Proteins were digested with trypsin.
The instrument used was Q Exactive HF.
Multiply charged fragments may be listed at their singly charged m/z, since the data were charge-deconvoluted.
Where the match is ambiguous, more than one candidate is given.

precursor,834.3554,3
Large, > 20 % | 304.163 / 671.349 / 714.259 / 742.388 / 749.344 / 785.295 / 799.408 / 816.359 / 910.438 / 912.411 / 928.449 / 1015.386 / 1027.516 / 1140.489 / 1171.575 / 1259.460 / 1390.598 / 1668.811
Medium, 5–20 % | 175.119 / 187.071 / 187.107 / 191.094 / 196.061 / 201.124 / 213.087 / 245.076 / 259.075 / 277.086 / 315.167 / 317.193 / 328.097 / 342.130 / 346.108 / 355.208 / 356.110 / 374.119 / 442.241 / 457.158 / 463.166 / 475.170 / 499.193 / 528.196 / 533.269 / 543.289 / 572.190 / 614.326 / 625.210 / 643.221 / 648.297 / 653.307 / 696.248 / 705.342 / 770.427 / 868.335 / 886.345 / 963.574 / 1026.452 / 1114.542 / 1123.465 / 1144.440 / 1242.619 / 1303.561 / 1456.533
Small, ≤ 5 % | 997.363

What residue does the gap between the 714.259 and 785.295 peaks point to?
Difference 71.036, in line with alanine (A) (residue mass 71.037).

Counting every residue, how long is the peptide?
It contains 26 residues.

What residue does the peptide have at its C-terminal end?
It is lysine (K).

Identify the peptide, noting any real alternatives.
APDEDDAATEEDAGSVEGAGATSHAK [fairly confident]; PADEDDAATEEDAGSVEGAGATSHAK [doubtful]
These differ by one swap of neighbours.

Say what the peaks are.
m/z 187.071: internal-DA
m/z 187.107: internal-SV
m/z 201.124: y2-NH3
m/z 213.087: internal-PD
m/z 245.076: internal-DE
m/z 315.167: internal-AGSV
m/z 342.130: internal-PDE
m/z 355.208: y3
m/z 356.110: internal-EED-H2O
m/z 374.119: internal-EED
m/z 442.241: y4
m/z 457.158: internal-PDED
m/z 475.170: internal-TEED
m/z 528.196: b5
m/z 543.289: y5
m/z 614.326: y6
m/z 625.210: b6-H2O
m/z 643.221: b6
m/z 671.349: y7
m/z 696.248: b7-H2O
m/z 714.259: b7
m/z 742.388: y8
m/z 785.295: b8
m/z 799.408: y9
m/z 868.335: b9-H2O
m/z 886.345: b9
m/z 910.438: y10-H2O
m/z 928.449: y10
m/z 1015.386: b10
m/z 1027.516: y11
m/z 1114.542: y12
m/z 1144.440: b11
m/z 1171.575: y13
m/z 1242.619: y14
m/z 1259.460: b12
m/z 1456.533: b15-H2O

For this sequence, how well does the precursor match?
The calculated value is m/z 834.3564, and the resulting error is -1.2 ppm.

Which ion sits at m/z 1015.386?
Identity of m/z 1015.386: b10 - the first 10 residues (APDEDDAATE), charge 1+.